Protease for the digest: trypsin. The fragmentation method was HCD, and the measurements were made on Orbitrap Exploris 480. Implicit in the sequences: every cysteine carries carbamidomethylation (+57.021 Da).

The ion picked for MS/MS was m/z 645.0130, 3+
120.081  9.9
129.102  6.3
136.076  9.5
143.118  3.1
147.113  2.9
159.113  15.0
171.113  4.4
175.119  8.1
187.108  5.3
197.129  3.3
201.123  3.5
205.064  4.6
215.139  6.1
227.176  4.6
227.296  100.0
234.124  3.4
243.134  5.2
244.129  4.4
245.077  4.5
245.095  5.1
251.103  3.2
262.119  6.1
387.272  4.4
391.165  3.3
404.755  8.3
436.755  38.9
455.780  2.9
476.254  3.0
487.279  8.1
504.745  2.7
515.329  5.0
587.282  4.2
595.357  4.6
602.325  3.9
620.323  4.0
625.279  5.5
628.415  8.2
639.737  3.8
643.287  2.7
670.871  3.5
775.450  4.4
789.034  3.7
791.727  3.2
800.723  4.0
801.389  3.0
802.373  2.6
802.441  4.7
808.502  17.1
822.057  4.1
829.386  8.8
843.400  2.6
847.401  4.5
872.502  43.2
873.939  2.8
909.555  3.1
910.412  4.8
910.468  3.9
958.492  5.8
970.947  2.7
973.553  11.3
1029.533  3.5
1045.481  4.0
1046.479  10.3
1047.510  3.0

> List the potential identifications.
SVGM[Oxidation]IAGGTGITPM[Oxidation]LQVIR
Estimated confidence: 99%

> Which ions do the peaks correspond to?
- 159.113: a2
- 175.119: y1
- 187.108: b2
- 244.129: b3
- 387.272: y3
- 391.165: b4
- 404.755: y7-CH4SO++
- 436.755: y7++
- 487.279: y8++
- 515.329: y4
- 628.415: y5
- 670.871: y13-H2O++
- 775.450: y6
- 808.502: y7-CH4SO
- 829.386: b10-H2O
- 847.401: b10
- 872.502: y7
- 909.555: y8-CH4SO
- 973.553: y8

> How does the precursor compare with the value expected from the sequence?
The m/z calculates to 645.0130, so the error is 0.0 ppm.

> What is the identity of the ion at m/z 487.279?
m/z 487.279: y8++, the last 8 residues (TPMLQVIR), charge 2+.